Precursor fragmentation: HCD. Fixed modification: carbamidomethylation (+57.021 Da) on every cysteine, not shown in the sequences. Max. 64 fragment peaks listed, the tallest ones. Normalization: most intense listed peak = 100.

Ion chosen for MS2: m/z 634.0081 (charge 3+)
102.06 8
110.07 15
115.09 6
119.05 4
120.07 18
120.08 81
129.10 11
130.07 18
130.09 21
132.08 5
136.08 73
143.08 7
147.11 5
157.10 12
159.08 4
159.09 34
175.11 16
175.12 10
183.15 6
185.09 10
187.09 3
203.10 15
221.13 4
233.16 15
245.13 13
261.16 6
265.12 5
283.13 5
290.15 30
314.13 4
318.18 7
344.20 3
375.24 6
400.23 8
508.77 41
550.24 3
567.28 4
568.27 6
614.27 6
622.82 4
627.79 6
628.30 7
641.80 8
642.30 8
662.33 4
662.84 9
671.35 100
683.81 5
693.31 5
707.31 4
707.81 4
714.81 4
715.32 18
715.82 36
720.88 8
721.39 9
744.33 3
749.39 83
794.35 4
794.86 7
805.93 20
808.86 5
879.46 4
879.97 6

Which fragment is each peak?
y1 at 175.12; y4 at 400.23; y10²⁺ at 508.77; y12²⁺ at 622.82; y13²⁺ at 671.35; y14²⁺ at 720.88; y15²⁺ at 749.39; y16²⁺ at 805.93; y17²⁺ at 879.46; b2 at 143.08; b3 at 290.15; y13-NH3²⁺ at 662.84; a2 at 115.09; int(GV-CO) at 129.10; int(GV) at 157.10; int(TG) at 159.08; int(FI-CO) at 233.16; int(FI) at 261.16; int(FIG) at 318.18; immonium F at 120.08; y14²⁺ iso1 at 721.39; y17²⁺ iso1 at 879.97

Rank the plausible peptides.
AAFIGVPLDTGTSNRPGAR (prob. 99%)

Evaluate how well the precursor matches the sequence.
The m/z calculates to 634.0060, so the error is +3.3 ppm.

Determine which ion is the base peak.
m/z 671.35: y13²⁺, the last 13 residues (PLDTGTSNRPGAR), charge 2+.